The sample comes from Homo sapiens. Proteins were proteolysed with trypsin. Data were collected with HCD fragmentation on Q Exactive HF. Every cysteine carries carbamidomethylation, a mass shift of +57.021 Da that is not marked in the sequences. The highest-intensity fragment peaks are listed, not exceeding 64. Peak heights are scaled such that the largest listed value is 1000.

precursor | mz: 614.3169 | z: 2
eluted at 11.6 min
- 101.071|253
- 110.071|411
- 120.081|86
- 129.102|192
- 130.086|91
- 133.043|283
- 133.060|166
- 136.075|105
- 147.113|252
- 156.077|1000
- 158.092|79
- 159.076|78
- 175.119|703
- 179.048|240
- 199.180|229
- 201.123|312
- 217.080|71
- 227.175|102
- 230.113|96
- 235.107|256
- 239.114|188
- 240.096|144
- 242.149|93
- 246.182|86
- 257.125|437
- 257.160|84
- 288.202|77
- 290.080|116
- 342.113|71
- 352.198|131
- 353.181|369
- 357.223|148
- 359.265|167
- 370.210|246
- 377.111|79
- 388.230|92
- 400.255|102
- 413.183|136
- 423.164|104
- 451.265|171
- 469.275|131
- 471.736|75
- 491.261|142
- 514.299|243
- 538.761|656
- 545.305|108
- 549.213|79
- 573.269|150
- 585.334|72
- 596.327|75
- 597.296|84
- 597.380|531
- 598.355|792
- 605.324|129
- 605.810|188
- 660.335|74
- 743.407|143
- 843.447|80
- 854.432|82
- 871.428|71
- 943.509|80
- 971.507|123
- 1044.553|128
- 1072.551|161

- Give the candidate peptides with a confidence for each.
  LSRPFQNQTH (prob. 0.99)

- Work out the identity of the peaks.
  156.077 = y1, 257.125 = y2, 110.071 = immonium H, 201.123 = b2, 101.071 = immonium Q, 239.114 = y2-H2O, 1072.551 = b9, 357.223 = b3, 1044.553 = a9, 971.507 = b8, 120.081 = immonium F, 843.447 = b7, 943.509 = a8